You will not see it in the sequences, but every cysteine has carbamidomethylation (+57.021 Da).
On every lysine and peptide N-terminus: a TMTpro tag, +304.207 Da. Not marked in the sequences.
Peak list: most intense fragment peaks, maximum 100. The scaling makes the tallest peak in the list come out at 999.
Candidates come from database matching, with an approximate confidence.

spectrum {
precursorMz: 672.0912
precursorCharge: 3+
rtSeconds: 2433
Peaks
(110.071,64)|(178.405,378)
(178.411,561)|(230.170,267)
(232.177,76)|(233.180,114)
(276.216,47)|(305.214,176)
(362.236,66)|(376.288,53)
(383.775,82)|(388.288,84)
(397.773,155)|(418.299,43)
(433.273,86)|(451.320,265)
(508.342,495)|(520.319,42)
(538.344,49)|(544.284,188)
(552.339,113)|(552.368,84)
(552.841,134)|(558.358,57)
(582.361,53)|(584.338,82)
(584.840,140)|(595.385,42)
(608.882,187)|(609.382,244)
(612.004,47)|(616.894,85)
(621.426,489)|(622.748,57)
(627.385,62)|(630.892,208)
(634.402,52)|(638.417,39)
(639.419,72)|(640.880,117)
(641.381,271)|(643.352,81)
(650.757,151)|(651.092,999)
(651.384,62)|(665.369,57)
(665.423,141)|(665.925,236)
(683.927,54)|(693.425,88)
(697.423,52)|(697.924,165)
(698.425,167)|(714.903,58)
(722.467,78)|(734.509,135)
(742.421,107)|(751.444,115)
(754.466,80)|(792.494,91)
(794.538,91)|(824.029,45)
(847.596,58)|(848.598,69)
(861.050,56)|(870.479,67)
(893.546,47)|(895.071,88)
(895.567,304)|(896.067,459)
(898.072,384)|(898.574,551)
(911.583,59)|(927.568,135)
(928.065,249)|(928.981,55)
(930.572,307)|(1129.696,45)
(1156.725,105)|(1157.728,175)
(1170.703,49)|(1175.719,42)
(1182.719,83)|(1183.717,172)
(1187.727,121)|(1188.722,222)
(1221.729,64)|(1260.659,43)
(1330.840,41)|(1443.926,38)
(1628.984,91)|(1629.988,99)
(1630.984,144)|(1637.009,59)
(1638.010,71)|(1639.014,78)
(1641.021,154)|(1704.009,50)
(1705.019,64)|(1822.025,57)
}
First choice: GKPM[Oxidation]ELIIGK 0.90
Elemental formula: C73[13C]21H163N15[15N]6O23S
Theoretical neutral mass: 2013.2478 Da
Explained intensity: 17%
Observed mass: 2013.252 Da
Residues whose order the peaks leave open: P3-E5
Interpreted peaks: 451.32 [y1], 508.34 [y2], 621.43 [y3], 734.51 [y4], 847.60 [y5], 362.24 [b1], 794.54 [b2], 397.77 [b2(2+)], 584.34 [b5(2+)], 640.88 [b6(2+)], 697.42 [b7(2+)], 1156.73 [y8-CH4SO], 650.76 [parent-CH4SO(3+)], 305.21 [whole tag]

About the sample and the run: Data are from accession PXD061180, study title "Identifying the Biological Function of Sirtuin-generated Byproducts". Sample: Homo sapiens. The sample: strain: HCT116; material: cell lysate; extract: soluble fraction after 48-58 °C heat gradient; multiplexed treatments: water control, O-acetyl-ADP-ribose, ADP-ribose, nicotinamide, NAD, AMP (1 mM each). The digestion used trypsin. The instrument was Orbitrap Fusion Lumos, and the fragmentation method was HCD.